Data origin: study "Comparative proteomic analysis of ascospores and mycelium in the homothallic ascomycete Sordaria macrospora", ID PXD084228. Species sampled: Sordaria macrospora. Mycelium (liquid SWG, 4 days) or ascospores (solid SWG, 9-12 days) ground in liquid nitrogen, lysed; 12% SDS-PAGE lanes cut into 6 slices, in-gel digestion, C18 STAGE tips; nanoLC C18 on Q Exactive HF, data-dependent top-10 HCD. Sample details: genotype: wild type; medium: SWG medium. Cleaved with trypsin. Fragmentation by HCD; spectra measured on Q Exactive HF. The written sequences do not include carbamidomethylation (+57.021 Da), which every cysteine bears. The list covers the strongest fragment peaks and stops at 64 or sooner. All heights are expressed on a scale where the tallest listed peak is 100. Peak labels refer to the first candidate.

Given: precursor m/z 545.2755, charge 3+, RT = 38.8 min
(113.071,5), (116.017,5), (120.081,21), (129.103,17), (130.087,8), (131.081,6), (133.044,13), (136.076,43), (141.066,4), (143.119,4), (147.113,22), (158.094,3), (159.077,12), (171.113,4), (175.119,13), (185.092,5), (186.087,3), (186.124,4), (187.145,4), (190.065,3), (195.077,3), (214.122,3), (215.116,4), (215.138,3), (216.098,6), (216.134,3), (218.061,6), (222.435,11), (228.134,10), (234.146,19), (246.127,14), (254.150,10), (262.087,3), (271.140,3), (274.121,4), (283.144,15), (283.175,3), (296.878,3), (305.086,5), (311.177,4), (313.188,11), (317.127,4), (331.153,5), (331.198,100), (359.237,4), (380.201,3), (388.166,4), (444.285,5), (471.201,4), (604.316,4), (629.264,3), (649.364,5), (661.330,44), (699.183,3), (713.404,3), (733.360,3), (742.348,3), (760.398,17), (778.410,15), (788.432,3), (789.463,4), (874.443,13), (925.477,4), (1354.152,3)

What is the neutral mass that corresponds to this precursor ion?
1632.805 Da = 3 × (m/z − 1.00728).

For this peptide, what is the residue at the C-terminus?
Lysine, written K.

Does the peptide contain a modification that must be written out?
None to report.

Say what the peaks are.
147.113 = y1 +K, 234.146 = y2 +S, 331.198 = y3 +P, 444.285 = y4 +I, 604.316 = y5 +C, 661.330 = y6 +G, 760.398 = y7 +V, 874.443 = y8 +N, 159.077 = b2 +GT, 129.103 = y1-H2O, 130.087 = y1-NH3, 216.134 = y2-H2O, 313.188 = y3-H2O, 141.066 = b2-H2O, 254.150 = b3-H2O, 311.177 = b4-H2O, 629.264 = b7-H2O, 742.348 = b8-H2O, 131.081 = a2, 143.119 = internal-LG-CO, 171.113 = internal-LG, 185.092 = internal-PS, 187.145 = internal-TL-CO, 190.065 = internal-GC-CO, 215.138 = internal-TL, 216.098 = internal-GGT, 218.061 = internal-GC, 228.134 = internal-LN, 246.127 = internal-CL-CO, 262.087 = internal-TC, 271.140 = internal-NVG, 274.121 = internal-CL, 317.127 = internal-VGC, 388.166 = internal-CLN, 133.044 = imm C(cam)

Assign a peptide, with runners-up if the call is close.
1) GTLGGTCLNVGCIPSK, 0.99